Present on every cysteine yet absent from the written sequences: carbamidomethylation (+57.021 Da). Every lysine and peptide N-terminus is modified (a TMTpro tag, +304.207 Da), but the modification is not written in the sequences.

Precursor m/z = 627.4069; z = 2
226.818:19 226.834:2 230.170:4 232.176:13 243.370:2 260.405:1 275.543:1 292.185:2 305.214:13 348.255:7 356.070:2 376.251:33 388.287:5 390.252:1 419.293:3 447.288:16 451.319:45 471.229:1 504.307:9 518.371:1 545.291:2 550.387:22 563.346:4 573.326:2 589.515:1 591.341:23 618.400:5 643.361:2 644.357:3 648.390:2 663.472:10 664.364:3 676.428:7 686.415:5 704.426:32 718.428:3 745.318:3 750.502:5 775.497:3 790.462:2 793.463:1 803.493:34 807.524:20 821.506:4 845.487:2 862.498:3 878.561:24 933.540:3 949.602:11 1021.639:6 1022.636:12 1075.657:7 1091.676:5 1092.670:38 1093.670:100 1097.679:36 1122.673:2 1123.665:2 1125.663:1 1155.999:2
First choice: AAGSLVK (99%)
Molecular formula: C44[13C]14H102N10[15N]4O15
Theoretical neutral mass: 1252.8000 Da
Mass error: -0.6 ppm
Matched intensity: 51%
Bond coverage: 6 of 6
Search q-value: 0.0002
Order not fixed by the main ion series: none
What each peak is:
* 451.319 = y1
* 550.387 = y2
* 663.472 = y3
* 750.502 = y4
* 807.524 = y5
* 878.561 = y6
* 376.251 = b1
* 447.288 = b2
* 504.307 = b3
* 591.341 = b4
* 704.426 = b5
* 803.493 = b6
* 573.326 = b4-H2O
* 686.415 = b5-H2O
* 348.255 = a1
* 419.293 = a2
* 563.346 = a4
* 676.428 = a5
* 775.497 = a6
* 618.400 = precursor-H2O++
* 305.214 = intact tag

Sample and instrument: The enzyme used for digestion was trypsin. Source instrument: Orbitrap Fusion Lumos.